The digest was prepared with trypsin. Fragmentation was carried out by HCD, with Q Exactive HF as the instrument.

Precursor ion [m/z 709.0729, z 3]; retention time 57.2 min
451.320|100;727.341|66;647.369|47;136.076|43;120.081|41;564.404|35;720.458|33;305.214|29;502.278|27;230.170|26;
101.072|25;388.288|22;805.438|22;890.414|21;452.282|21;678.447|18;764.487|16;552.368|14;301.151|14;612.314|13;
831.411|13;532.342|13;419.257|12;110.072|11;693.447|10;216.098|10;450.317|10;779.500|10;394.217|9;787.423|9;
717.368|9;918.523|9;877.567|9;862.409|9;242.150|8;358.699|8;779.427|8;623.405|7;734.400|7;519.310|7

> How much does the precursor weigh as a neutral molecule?
The value is 2124.197 Da, the product of (m/z − 1.00728) and 3.

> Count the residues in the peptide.
It contains 15 residues.

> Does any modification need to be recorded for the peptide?
Yes, namely a TMTpro tag on the N-terminus and a TMTpro tag on K15.

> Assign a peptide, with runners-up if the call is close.
  [TMTpro]-VDQSALTGESLPATK[TMTpro]	0.99

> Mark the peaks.
451.320 is y1 | 552.368 is y2 | 623.405 is y3 | 720.458 is y4 | 519.310 is b2 | 647.369 is b3 | 734.400 is b4 | 805.438 is b5 | 918.523 is b6 | 452.282 is y6-NH3++ | 717.368 is b4-NH3 | 787.423 is b5-H2O | 101.072 is immonium Q | 305.214 is intact tag

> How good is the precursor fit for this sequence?
The m/z should be 709.0714 in theory, so the error is +2.1 ppm.